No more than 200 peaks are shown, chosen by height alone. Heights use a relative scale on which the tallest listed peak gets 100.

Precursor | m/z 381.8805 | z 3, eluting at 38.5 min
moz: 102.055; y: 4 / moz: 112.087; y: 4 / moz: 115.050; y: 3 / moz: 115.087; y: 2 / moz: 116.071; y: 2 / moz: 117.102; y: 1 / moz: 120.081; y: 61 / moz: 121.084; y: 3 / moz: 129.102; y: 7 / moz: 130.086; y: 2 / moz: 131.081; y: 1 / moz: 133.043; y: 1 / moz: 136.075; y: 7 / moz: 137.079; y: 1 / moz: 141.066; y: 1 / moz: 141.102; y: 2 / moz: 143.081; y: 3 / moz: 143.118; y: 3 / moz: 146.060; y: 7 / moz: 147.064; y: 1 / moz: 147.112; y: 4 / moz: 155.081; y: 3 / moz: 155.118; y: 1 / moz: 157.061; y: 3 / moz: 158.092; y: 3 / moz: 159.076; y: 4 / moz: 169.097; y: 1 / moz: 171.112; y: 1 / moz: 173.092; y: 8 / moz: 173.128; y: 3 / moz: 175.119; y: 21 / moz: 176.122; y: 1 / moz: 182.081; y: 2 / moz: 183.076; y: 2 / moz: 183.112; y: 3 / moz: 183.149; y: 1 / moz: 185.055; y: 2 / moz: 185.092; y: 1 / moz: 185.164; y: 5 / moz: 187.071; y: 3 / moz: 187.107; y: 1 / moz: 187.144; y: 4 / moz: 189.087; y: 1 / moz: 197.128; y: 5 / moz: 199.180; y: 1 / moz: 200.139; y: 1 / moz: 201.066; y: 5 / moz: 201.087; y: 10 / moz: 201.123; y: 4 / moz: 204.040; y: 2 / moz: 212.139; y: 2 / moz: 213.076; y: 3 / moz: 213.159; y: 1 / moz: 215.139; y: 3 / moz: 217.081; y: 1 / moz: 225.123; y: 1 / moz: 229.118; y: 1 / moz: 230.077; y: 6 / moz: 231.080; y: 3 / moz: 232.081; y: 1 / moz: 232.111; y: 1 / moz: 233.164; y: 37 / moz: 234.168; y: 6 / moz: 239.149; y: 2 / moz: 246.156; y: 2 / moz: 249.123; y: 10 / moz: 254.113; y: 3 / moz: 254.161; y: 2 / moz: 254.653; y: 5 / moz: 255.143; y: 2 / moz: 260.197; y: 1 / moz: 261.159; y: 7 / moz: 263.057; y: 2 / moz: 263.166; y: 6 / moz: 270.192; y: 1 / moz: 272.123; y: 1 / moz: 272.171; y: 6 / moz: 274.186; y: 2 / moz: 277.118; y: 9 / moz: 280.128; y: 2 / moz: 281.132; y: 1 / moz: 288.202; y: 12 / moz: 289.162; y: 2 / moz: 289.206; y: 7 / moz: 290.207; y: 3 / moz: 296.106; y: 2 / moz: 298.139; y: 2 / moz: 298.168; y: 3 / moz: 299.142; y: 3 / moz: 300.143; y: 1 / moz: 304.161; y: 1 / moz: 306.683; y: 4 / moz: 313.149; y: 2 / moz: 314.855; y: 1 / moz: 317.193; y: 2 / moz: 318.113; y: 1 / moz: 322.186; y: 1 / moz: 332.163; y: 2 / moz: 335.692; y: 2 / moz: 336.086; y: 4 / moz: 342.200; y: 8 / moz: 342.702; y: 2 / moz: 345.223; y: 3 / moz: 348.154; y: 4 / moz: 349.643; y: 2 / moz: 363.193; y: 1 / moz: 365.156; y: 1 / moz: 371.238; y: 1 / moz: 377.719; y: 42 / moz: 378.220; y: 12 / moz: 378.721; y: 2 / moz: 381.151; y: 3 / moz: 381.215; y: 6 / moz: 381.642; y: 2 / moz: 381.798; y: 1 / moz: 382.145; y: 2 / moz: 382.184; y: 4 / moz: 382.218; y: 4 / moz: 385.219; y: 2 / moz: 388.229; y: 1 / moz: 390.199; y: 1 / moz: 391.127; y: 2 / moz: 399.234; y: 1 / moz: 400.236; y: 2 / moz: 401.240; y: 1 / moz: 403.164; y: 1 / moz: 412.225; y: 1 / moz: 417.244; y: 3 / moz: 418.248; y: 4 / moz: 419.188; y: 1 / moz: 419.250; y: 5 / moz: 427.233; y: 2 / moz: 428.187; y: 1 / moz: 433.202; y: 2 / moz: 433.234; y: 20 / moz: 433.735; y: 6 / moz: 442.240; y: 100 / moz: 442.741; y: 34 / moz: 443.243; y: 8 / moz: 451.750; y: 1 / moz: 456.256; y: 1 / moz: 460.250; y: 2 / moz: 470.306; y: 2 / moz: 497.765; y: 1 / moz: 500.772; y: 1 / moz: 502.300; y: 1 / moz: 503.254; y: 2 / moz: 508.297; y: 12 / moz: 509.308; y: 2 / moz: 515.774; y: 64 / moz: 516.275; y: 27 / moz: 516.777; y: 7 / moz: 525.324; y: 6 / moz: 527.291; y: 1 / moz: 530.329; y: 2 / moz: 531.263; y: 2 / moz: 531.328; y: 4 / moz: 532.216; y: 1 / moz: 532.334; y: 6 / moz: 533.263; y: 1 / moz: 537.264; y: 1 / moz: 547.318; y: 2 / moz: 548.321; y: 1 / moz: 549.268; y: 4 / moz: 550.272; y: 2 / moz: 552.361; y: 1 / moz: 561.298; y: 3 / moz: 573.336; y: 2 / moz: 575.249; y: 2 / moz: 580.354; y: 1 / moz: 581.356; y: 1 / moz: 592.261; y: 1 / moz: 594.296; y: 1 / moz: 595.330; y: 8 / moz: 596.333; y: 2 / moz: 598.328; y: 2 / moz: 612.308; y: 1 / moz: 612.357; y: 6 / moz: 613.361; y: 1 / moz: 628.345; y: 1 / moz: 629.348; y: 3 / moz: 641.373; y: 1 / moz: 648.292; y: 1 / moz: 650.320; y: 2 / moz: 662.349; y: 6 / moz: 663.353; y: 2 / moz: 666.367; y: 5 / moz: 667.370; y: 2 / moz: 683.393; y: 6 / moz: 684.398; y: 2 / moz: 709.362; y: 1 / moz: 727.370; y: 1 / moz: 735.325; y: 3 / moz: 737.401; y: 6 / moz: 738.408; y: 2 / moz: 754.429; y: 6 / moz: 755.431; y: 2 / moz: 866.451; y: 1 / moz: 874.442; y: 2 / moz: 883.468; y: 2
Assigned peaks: y8++ at 442.240, y9++ at 515.774, imm(F) at 120.081, y7++ at 377.719, a2 at 233.164, y8++ iso1 at 442.741, y9++ iso1 at 516.275, y1 at 175.119, y8-H2O++ at 433.234, y7++ iso1 at 378.220, y4-NH3 at 508.297, internal FE-CO at 249.123, internal EA at 201.087, internal FE at 277.118, y6++ at 342.200, y8++ iso2 at 443.243, internal EA-CO at 173.092, y5-NH3 at 595.330, y9++ iso2 at 516.777, b2 at 261.159, y2 at 272.171, y8-H2O++ iso1 at 433.735, y4 at 525.324, y4++ at 263.166, y7 at 754.429, y7-NH3 at 737.401, y6 at 683.393, y5 at 612.357, a2 iso1 at 234.168, y6-NH3 at 666.367, y4-NH3++ at 254.653, imm(E) at 102.055, y5++ at 306.683, internal FEA at 348.154, internal AS at 159.076, imm(R-NH3) at 112.087, imm(F) iso1 at 121.084, y5-NH3++ at 298.168, internal AA at 143.081, y1-NH3 at 158.092, internal EAA-H2O at 254.113, internal EA-H2O at 183.076, y6-NH3 iso1 at 667.370, y7-NH3 iso1 at 738.408, y7 iso1 at 755.431, y2-NH3 at 255.143, internal AA-CO at 115.087, y5-NH3 iso1 at 596.333, y7++ iso2 at 378.721, y6 iso1 at 684.398, y2-H2O at 254.161, y8 at 883.468, y6++ iso1 at 342.702, internal EAA at 272.123, internal SP at 185.092, internal AS-H2O at 141.066, internal FEAA at 419.188, y5 iso1 at 613.361, y8-NH3 at 866.451, b3 at 390.199, y1 iso1 at 176.122, internal AS-CO at 131.081
Leading candidate: LFEAASPRPR
Estimated probability: 0.99
Molecular formula: C51H82N16O14; Bonds covered: 8 of 9; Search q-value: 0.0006; From protein: Agrin (AGRN, A0A2B4SE78); Species: Stylophora pistillata; Observed mass: 1142.620 Da

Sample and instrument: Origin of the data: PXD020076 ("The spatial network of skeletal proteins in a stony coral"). The sample under study is from Stylophora pistillata. Bleached skeletal powder cross-linked with BS3 (5 or 10 mM), decalcified in 0.5 M EDTA into soluble and insoluble fractions, SDS-PAGE stacked, in-gel trypsin digestion; C18 reversed-phase LC-MS/MS on Q Exactive HF, cross-link search. Recorded for this sample: material: skeleton (cleaned skeletal powder); treatment: BS3 cross-linking; extract: EDTA-insoluble skeletal organic matrix. Enzymatic digestion was performed using trypsin. Instrument of acquisition: Q Exactive HF.